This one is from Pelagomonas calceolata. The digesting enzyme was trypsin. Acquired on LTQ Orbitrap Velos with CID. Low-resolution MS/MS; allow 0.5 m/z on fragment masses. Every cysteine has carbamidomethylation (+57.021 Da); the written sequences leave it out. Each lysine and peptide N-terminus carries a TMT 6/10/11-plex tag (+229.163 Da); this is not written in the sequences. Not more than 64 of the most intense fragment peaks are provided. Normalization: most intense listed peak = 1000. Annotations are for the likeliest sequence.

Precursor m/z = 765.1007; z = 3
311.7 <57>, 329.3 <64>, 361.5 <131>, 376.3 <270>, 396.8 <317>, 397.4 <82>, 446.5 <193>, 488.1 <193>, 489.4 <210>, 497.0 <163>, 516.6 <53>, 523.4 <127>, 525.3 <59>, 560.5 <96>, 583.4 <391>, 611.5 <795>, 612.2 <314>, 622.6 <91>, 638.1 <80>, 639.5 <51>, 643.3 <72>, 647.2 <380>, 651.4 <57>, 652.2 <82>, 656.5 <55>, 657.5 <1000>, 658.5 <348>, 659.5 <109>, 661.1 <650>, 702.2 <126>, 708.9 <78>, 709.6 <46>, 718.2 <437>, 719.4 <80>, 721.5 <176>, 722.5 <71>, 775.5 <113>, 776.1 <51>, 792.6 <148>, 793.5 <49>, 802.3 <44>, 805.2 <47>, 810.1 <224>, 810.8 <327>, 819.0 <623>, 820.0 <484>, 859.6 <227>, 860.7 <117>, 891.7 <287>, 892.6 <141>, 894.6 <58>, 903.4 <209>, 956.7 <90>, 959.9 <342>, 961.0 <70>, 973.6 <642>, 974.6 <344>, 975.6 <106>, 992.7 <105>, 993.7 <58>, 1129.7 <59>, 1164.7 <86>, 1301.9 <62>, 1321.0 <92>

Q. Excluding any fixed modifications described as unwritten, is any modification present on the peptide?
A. None.

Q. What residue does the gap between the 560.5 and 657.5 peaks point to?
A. Here the gap is 97.0, a match for proline (P) with its residue mass of 97.1.

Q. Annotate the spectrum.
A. 311.7 b(4) 2+, 329.3 b(1), 361.5 b(5) 2+, 376.3 y(1), 396.8 b(6) 2+, 446.5 b(7) 2+, 489.4 y(2), 497.0 b(8) 2+, 516.6 b(9)-H2O 2+, 523.4 b(3), 525.3 b(9) 2+, 560.5 y(3), 611.5 b(11) 2+, 639.5 y(4)-H2O, 651.4 y(11) 2+, 652.2 b(12)-H2O 2+, 657.5 y(4), 658.5 y(4) isotope, 661.1 b(12) 2+, 702.2 y(12) 2+, 708.9 b(13)-H2O 2+, 718.2 b(13) 2+, 721.5 b(5), 722.5 b(5) isotope, 775.5 b(14) 2+, 792.6 b(6), 793.5 b(6) isotope, 810.1 b(15)-H2O 2+, 819.0 b(15) 2+, 859.6 y(6), 860.7 y(6) isotope, 891.7 b(7), 892.6 b(7) isotope, 903.4 b(17) 2+, 956.7 y(7)-NH3, 959.9 b(18) 2+, 973.6 y(7), 974.6 y(7) isotope, 992.7 b(8), 993.7 b(8) isotope, 1129.7 y(9), 1164.7 b(10), 1301.9 y(11)

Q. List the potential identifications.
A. {"VGHVVAVTGDGVNDSPALK": "secure, 99%"}

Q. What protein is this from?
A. Cation-transporting P-type ATPase N-terminal domain-containing protein (PECAL_6P04890, A0A8J2T1N8), residues 780 to 798.

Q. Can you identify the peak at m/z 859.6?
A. m/z 859.6 is due to y(6), that is, the last 6 residues (DSPALK), charge 1+.